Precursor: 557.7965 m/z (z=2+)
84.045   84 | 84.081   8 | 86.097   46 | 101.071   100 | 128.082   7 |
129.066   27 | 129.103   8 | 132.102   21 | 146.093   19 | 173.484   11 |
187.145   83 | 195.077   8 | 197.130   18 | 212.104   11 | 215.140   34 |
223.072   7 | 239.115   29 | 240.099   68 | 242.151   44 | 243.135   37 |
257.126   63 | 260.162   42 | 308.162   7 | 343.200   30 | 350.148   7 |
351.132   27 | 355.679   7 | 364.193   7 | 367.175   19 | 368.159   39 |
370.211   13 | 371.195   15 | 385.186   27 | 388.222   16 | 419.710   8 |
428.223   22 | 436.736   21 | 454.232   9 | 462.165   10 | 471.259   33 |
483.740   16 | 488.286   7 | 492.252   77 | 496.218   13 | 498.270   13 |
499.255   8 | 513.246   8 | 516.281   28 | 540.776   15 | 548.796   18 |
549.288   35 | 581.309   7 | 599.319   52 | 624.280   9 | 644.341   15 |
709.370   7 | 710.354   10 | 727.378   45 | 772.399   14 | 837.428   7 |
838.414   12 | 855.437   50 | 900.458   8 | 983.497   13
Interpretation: QQQLTQQQL
Est. probability: 80%
Alternative assignments: TLQQQQQQL (10%)
Neutral mass: 1113.578 Da
Fragment ions (top candidate):
| m/z | ion |
|---|---|
| 84.045 | imm(Q-NH3) |
| 86.097 | imm(L/I) |
| 101.071 | a1 |
| 132.102 | y1 |
| 187.145 | LT-CO internal |
| 197.130 | LT-H2O internal |
| 215.140 | LT internal |
| 239.115 | b2-H2O |
| 240.099 | b2-NH3 |
| 242.151 | y2-H2O |
| 243.135 | y2-NH3 |
| 257.126 | b2 |
| 260.162 | y2 |
| 343.200 | QLT internal |
| 367.175 | b3-H2O |
| 368.159 | b3-NH3 |
| 370.211 | y3-H2O |
| 371.195 | y3-NH3 |
| 385.186 | b3 |
| 388.222 | y3 |
| 471.259 | QQLT internal |
| 498.270 | b4 |
| 499.255 | y4-NH3 |
| 516.281 | y4 |
| 548.796 | precursor-H2O++ |
| 549.288 | precursor-NH3++ |
| 581.309 | b5-H2O |
| 599.319 | b5 |
| 709.370 | b6-H2O |
| 710.354 | b6-NH3 |
| 727.378 | b6 |
| 837.428 | b7-H2O |
| 838.414 | b7-NH3 |
| 855.437 | b7 |
| 983.497 | b8 |

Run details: Sample origin: Homo sapiens. The sample: run type: fraction series; strain: SK-N-MC expressing HLA-A*02:01; material: cells; health: Ewing sarcoma; treatment: interferon gamma; dose: 100 IU/mL; time: 24 h; extract: HLA class I peptides (bb7.2 immunoprecipitation); fraction: 10. Peptides analyzed as is, no protease digest. Acquired on Orbitrap Fusion with HCD.